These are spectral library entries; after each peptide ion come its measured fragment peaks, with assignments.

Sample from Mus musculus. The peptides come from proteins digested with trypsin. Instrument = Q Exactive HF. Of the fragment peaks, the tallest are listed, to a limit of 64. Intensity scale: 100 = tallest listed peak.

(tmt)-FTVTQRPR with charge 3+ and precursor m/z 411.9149
> (101.07,11) <immonium Q>
> (110.07,7)
> (112.09,23) <immonium R-NH3>
> (115.09,13)
> (120.08,85) <immonium F>
> (140.08,7)
> (158.09,9) <y1-NH3>
> (162.09,8)
> (173.13,23) <internal TV-CO>
> (175.12,44) <y1>
> (188.16,7)
> (190.09,8)
> (191.12,7)
> (192.09,6)
> (192.11,7)
> (194.13,10)
> (195.13,6)
> (201.12,7) <internal TV>
> (212.14,10)
> (221.13,6)
> (225.65,6)
> (230.11,10) <internal TQ>
> (230.17,73) <whole tag>
> (239.15,6)
> (248.18,8)
> (249.12,5)
> (250.13,6)
> (254.16,8) <y2-H2O>
> (255.15,40) <y2-NH3>
> (268.14,10)
> (272.17,44) <y2>
> (297.17,6)
> (349.24,22) <a1>
> (351.21,8)
> (369.19,6)
> (376.28,8)
> (377.24,70) <b1>
> (378.73,5) <y6^2>
> (386.21,5) <internal TQR>
> (394.22,6)
> (429.25,9) <y7^2>
> (434.26,22)
> (434.30,8)
> (450.29,21) <a2>
> (460.28,16) <b2-H2O>
> (478.29,100) <b2>
> (522.28,14)
> (538.81,6)
> (538.88,6)
> (539.31,34) <y4-NH3>
> (549.36,11) <a3>
> (577.36,21) <b3>
> (596.33,9)
> (597.34,6)
> (615.36,11)
> (640.35,55) <y5-NH3>
> (657.38,12) <y5>
> (660.39,6) <b4-H2O>
> (678.40,5) <b4>
> (701.40,8)
> (739.42,12) <y6-NH3>
> (796.44,7)
> (840.47,22) <y7-NH3>
> (857.49,7) <y7>
Estimated confidence: near certain, 99%

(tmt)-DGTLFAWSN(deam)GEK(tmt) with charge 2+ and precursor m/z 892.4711
> (101.07,4)
> (102.06,6) <immonium E>
> (110.07,27)
> (120.08,10) <immonium F>
> (136.08,12)
> (145.10,3)
> (159.09,8) <immonium W>
> (169.13,4)
> (173.15,5)
> (175.12,9)
> (175.16,3)
> (176.16,8)
> (183.15,5)
> (186.15,5)
> (188.16,9)
> (211.14,3)
> (213.09,3)
> (229.17,3)
> (230.17,100) <whole tag>
> (247.20,3)
> (248.18,4)
> (273.21,9)
> (288.20,3)
> (301.21,3)
> (313.24,3)
> (315.26,4)
> (343.25,7)
> (345.20,18) <b1>
> (372.25,5)
> (376.28,41) <y1>
> (386.26,4)
> (402.22,10) <b2>
> (447.31,4)
> (452.15,12)
> (459.24,6)
> (475.27,14) <a3>
> (485.26,5) <b3-H2O>
> (503.27,33) <b3>
> (505.32,6) <y2>
> (515.30,3)
> (532.37,5)
> (544.33,3) <y3-H2O>
> (562.34,59) <y3>
> (565.24,3)
> (572.32,6)
> (588.36,15) <a4>
> (598.34,4) <b4-H2O>
> (600.40,4)
> (616.35,30) <b4>
> (631.36,3)
> (677.37,13) <y4>
> (706.40,3)
> (735.42,10)
> (763.42,26) <b5>
> (764.41,17)
> (765.40,4)
> (806.47,3) <a6>
> (834.46,19) <b6>
> (864.50,5)
> (950.48,5) <y6>
> (992.54,4) <a7>
> (1020.54,4) <b7>
> (1021.52,6) <y7>
> (1222.59,5) <b9>
Estimated confidence: near certain, 99%

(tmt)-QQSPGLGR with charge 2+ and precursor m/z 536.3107
> (100.05,13)
> (101.07,6) <immonium Q>
> (110.07,14)
> (112.09,25) <immonium R-NH3>
> (115.09,14)
> (116.07,20)
> (155.08,26) <internal PG>
> (158.09,45) <y1-NH3>
> (172.11,17)
> (173.09,7)
> (173.15,9)
> (175.12,80) <y1>
> (176.16,10)
> (186.15,11)
> (188.16,14)
> (198.09,10)
> (215.11,23) <y2-NH3>
> (222.99,14)
> (230.17,91) <whole tag>
> (232.14,11) <y2>
> (240.17,10)
> (241.00,15)
> (242.11,8) <internal SPG>
> (247.20,14)
> (268.17,18) <internal PGL>
> (278.16,11)
> (299.06,17)
> (325.19,11) <internal PGLG>
> (328.20,9) <y3-NH3>
> (330.23,38) <a1>
> (342.21,17)
> (358.23,55) <b1>
> (375.25,10)
> (402.25,7) <y4>
> (439.27,25)
> (458.29,11) <a2>
> (465.24,11)
> (482.27,36) <y5-NH3>
> (486.29,56) <b2>
> (499.30,52) <y5>
> (527.30,7) <precursor-H2O^2>
> (527.80,10) <precursor-NH3^2>
> (545.33,22) <a3>
> (551.29,6)
> (555.31,11) <b3-H2O>
> (569.31,11) <y6-NH3>
> (573.32,73) <b3>
> (586.33,29) <y6>
> (696.38,7) <y7-H2O>
> (697.36,15) <y7-NH3>
> (699.40,7) <a5>
> (714.39,28) <y7>
> (727.39,87) <b5>
> (812.48,22) <a6>
> (824.44,7)
> (825.43,9)
> (840.48,12) <b6>
> (842.45,20)
> (896.46,14)
> (899.47,13)
> (900.47,8)
> (913.49,53)
> (914.49,100)
> (917.49,74)
Estimated confidence: near certain, 99%

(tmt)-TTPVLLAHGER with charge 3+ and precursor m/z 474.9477
> (110.07,53) <immonium H>
> (112.09,4) <immonium R-NH3>
> (115.09,3)
> (116.07,3)
> (136.08,4)
> (158.09,8) <y1-NH3>
> (166.06,3)
> (169.13,3)
> (175.12,28) <y1>
> (176.16,3)
> (181.11,6) <internal AH-CO>
> (187.07,2) <internal GE>
> (192.08,6)
> (195.09,10) <internal HG>
> (199.18,4)
> (209.10,18) <internal AH>
> (230.17,23) <whole tag>
> (249.62,20) <y4^2>
> (251.17,7)
> (260.11,7)
> (261.12,7)
> (265.16,2)
> (266.13,4) <internal AHG>
> (267.62,3)
> (285.14,4) <y5^2>
> (287.19,5)
> (288.20,5)
> (303.22,4) <a1>
> (306.12,6) <internal HGE-H2O>
> (322.19,7) <internal LAH>
> (324.13,4) <internal HGE>
> (326.15,5)
> (331.22,17) <b1>
> (341.16,3)
> (344.16,4) <y3-NH3>
> (361.18,24) <y3>
> (376.28,12)
> (388.24,12)
> (395.17,3) <internal AHGE>
> (400.28,5)
> (404.27,8) <a2>
> (414.26,16) <b2-H2O>
> (431.26,6)
> (432.27,100) <b2>
> (438.21,5)
> (444.30,4)
> (463.21,3)
> (467.32,3)
> (481.22,8) <y4-NH3>
> (485.29,7)
> (498.24,22) <y4>
> (509.25,2)
> (511.31,6) <b3-H2O>
> (534.24,3)
> (552.25,3) <y5-NH3>
> (569.28,33) <y5>
> (600.39,32) <a4>
> (614.32,2)
> (627.39,3)
> (628.39,60) <b4>
> (682.36,21) <y6>
> (713.48,7) <a5>
> (741.47,21) <b5>
> (795.45,12) <y7>
Estimated confidence: near certain, 99%

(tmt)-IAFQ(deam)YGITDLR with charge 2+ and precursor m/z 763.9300
> (101.07,2)
> (102.06,2)
> (110.07,14)
> (112.09,4) <immonium R-NH3>
> (115.09,4)
> (116.07,4)
> (120.08,20) <immonium F>
> (136.08,12) <immonium Y>
> (143.12,4) <internal GI-CO>
> (156.11,8)
> (158.09,12) <y1-NH3>
> (171.11,2) <internal GI>
> (173.15,4)
> (175.12,40) <y1>
> (175.16,3)
> (176.16,3)
> (185.09,2)
> (186.15,4)
> (188.16,8)
> (191.12,3) <internal AF-CO>
> (201.12,6) <internal DL-CO>
> (211.14,2)
> (217.08,3) <internal TD>
> (219.11,5) <internal AF>
> (229.12,3) <internal DL>
> (229.17,3)
> (230.17,93) <whole tag>
> (248.18,5)
> (253.17,4)
> (254.15,2)
> (263.11,3)
> (271.18,13) <y2-NH3>
> (273.21,2)
> (277.12,3) <internal FQ(deam)>
> (288.20,100) <y2>
> (301.21,2)
> (315.26,23) <a1>
> (330.17,2) <internal ITD>
> (342.27,3)
> (343.25,26) <b1>
> (348.16,3) <internal AFQ(deam)>
> (376.28,9)
> (386.20,2) <y3-NH3>
> (386.30,4) <a2>
> (403.23,2) <y3>
> (414.29,22) <b2>
> (487.25,2) <y4-NH3>
> (532.37,2)
> (533.37,5) <a3>
> (561.36,14) <b3>
> (662.41,8) <a4>
> (674.38,2) <y6>
> (690.40,26) <b4>
> (825.47,2) <a5>
> (837.45,8) <y7>
> (853.47,8) <b5>
> (910.49,19) <b6>
> (1023.57,2) <b7>
> (1113.56,3) <y9>
> (1184.59,7) <y10>
> (1239.64,4) <b9>
> (1368.72,3)
> (1369.72,6)
> (1371.73,6)
Estimated confidence: near certain, 99%